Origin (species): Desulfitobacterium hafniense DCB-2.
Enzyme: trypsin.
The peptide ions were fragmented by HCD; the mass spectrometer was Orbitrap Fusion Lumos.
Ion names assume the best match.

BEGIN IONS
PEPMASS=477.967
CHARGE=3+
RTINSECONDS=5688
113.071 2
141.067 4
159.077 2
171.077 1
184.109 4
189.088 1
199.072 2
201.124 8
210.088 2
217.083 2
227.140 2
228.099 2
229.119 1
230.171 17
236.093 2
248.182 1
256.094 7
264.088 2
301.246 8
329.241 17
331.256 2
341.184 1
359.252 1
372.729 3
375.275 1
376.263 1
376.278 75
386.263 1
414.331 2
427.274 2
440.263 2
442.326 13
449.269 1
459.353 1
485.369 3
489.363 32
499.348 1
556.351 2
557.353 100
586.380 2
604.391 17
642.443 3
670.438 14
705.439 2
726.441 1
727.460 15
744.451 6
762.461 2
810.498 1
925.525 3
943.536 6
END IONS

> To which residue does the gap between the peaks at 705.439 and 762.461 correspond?
The spacing of 57.022 matches glycine (G), whose residue mass is 57.021.

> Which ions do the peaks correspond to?
141.07 (internal GT-H2O), 159.08 (internal GT), 189.09 (internal TD-CO), 199.07 (internal TD-H2O), 201.12 (internal ID-CO), 217.08 (internal TD), 229.12 (internal ID), 230.17 (whole tag), 301.25 (a1), 329.24 (b1), 359.25 (y1-NH3), 372.73 (y5-H2O²⁺), 376.28 (y1), 414.33 (a2), 442.33 (b2), 489.36 (y2), 557.35 (b3), 586.38 (y3-H2O), 604.39 (y3), 642.44 (a4), 670.44 (b4), 705.44 (y4), 727.46 (b5), 744.45 (y5-H2O), 762.46 (y5), 810.50 (b6-H2O), 925.53 (b7-H2O), 943.54 (b7)

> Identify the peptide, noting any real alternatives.
(tmt)-VIDLGTDIK(tmt)
Certainty: 0.99

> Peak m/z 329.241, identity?
The peak at m/z 329.241 is assigned to b1, which represents the first residue (V), charge 1+.